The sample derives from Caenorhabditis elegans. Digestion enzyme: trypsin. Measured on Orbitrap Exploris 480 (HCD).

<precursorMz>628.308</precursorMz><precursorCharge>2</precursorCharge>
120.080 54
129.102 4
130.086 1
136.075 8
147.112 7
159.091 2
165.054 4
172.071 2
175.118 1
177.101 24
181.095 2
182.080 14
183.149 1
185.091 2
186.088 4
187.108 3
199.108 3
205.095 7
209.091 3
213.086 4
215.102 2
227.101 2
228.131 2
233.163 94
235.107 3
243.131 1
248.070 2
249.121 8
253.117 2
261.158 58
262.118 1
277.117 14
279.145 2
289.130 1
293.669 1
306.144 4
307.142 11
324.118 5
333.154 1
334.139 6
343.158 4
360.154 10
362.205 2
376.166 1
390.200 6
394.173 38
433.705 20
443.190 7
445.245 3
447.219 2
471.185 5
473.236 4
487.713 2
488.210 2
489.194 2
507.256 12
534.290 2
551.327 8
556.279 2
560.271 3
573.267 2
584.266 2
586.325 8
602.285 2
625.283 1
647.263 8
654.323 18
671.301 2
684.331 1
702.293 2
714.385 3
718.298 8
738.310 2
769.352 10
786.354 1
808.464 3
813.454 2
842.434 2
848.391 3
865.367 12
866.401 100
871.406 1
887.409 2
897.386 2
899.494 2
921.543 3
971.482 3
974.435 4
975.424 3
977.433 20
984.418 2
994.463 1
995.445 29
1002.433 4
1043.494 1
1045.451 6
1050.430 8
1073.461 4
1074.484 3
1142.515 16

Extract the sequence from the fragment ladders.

The neutral mass of the precursor (m/z 628.308, 2+) is 1254.601 Da.

Beginning at water plus a proton (19.018), read the y ions from the C-terminus:
y1 147.112: +128.094 = K
y2 307.142: +160.030 = C(+57.02)
y3 394.173: +87.031 = S
y4 507.256: +113.083 = L/I
y5 654.323: +147.067 = F
y6 769.352: +115.029 = D
y7 866.401: +97.049 = P
y8 995.445: +129.044 = E
y9 1142.515: +147.070 = F
The gap from the last y ion to the whole peptide (MH+) is 113.09, which corresponds to L/I

Reading from the N-terminal end, the b series starts at a proton (1.007):
b2 261.158: +260.151 = perhaps F + L/I (order unknown)
b3 390.200: +129.042 = E
b5 602.285: +212.085 = perhaps D + P (order unknown)

IFEPDFISC(cam)K matches; calculated mass 1254.595 Da. The ladders do not distinguish L from I.

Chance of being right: 0.99
Identified fragments: 147.112: y1; 307.142: y2; 394.173: y3; 507.256: y4; 654.323: y5; 769.352: y6; 866.401: y7; 433.705: y7 2+; 995.445: y8; 1142.515: y9; 261.158: b2; 390.200: b3; 602.285: b5; 129.102: y1-H2O; 130.086: y1-NH3; 289.130: y2-H2O; 376.166: y3-H2O; 848.391: y7-H2O; 977.433: y8-H2O; 584.266: b5-H2O; 233.163: a2; 362.205: a3; 185.091: int PD-CO; 199.108: int EP-CO; 209.091: int EP-H2O; 213.086: int PD; 227.101: int EP; 248.070: int SC(cam); 249.121: int FE-CO; 277.117: int FE; 360.154: int PDF; 473.236: int PDFI; 489.194: int FEPD; 560.271: int PDFIS; 120.080: imm(F)